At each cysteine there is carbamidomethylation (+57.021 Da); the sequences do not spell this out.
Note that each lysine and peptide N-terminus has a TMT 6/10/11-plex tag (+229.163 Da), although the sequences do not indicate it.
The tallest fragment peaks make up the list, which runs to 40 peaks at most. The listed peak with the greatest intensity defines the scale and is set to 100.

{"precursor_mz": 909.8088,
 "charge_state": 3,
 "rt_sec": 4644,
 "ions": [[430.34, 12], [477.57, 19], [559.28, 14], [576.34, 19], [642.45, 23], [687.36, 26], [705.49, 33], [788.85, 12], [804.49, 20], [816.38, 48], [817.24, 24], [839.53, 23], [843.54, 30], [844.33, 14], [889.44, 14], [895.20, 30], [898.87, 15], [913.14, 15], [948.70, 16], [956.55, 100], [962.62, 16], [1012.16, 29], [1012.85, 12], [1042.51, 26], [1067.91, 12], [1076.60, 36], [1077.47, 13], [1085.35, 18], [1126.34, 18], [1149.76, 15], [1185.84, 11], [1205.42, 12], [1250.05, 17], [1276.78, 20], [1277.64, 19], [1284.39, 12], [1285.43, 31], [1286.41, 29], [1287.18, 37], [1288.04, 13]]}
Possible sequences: unknown
Precursor neutral mass: 2726.405 Da

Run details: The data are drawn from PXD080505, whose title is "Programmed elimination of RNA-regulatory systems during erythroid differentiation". Species in the dataset: Homo sapiens and Mus musculus. Conditions of this sample: material: sorted blood reticulocytes; method: TMT multiplexed, SPS-MS3 with FAIMS; fraction: BPRP fraction 09. The enzyme used for digestion was trypsin. Fragmentation by CID. Fragment m/z values are accurate only to about 0.5.